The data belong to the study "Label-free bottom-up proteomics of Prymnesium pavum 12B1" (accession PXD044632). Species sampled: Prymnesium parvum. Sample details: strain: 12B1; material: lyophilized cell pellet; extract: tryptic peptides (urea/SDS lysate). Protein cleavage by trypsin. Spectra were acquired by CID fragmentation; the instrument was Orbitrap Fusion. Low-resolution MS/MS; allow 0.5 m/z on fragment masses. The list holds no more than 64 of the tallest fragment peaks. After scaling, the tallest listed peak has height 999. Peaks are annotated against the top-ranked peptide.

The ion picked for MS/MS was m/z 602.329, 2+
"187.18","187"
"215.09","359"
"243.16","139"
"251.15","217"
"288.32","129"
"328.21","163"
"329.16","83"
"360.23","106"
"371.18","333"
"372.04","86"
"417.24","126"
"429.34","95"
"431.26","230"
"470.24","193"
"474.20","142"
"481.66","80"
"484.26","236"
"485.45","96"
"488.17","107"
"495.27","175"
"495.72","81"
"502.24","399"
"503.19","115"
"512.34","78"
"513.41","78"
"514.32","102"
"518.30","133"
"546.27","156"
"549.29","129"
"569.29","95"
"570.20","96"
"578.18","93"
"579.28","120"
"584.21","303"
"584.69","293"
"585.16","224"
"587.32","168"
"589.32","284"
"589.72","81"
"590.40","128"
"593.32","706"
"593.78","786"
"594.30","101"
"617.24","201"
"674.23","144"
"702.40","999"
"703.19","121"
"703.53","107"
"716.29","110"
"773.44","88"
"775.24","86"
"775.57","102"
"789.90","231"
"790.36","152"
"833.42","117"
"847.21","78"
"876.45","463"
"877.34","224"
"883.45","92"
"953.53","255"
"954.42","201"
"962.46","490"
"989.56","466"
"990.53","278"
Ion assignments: 187.18 (a2), 215.09 (b2), 288.32 (y2), 328.21 (b3), 417.24 (y3), 429.34 (b4), 495.27 (y8^2+), 512.34 (b5-H2O), 513.41 (b5-NH3), 546.27 (y4), 593.78 (p-H2O^2+), 674.23 (y5), 775.57 (y6), 876.45 (y7), 877.34 (y7 iso1), 989.56 (y8), 990.53 (y8 iso1)
Putative peptide: TLLTTQEELR (99%)
Modifications: none; Formula: C51H90N14O19; Monoisotopic mass: 1202.6507 Da; Intensity explained: 31%; Backbone bonds with an ion: 7 of 9; Protein: Sidoreflexin (AB1Y20_005990, A0AB34J1D6); Position in protein: 32-41; Protein's organism: Prymnesium parvum